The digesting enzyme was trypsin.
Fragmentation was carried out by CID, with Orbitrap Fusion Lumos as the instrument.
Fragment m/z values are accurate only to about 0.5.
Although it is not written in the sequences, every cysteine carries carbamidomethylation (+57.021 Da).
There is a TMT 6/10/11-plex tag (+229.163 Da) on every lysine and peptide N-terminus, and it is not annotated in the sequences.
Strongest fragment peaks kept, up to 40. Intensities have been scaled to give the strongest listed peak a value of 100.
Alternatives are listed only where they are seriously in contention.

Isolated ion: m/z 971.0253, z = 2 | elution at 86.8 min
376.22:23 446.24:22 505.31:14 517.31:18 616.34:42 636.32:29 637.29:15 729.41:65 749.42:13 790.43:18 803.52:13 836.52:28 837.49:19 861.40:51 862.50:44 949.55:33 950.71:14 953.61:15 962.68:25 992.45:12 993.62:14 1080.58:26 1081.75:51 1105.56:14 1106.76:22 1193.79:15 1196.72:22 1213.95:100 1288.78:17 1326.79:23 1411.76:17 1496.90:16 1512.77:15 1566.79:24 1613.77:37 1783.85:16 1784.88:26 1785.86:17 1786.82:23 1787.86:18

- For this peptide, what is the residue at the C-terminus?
  Lysine (K).

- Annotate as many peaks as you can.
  {"y1": 376.22, "y2": 505.31, "y3": 636.32, "y3 isotope": 637.29, "b5-NH3": 729.41, "y4": 749.42, "y5": 836.52, "y5 isotope": 837.49, "b6": 861.40, "y6": 949.55, "y6 isotope": 950.71, "b7": 992.45, "y7": 1080.58, "b8": 1105.56}

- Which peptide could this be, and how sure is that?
  VTTSQDMLSIMEK
Conf.: 0.99

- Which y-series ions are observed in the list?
  y1, y2, y3, y4, y5, y6 and y7.

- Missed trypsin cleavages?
  Count: 0.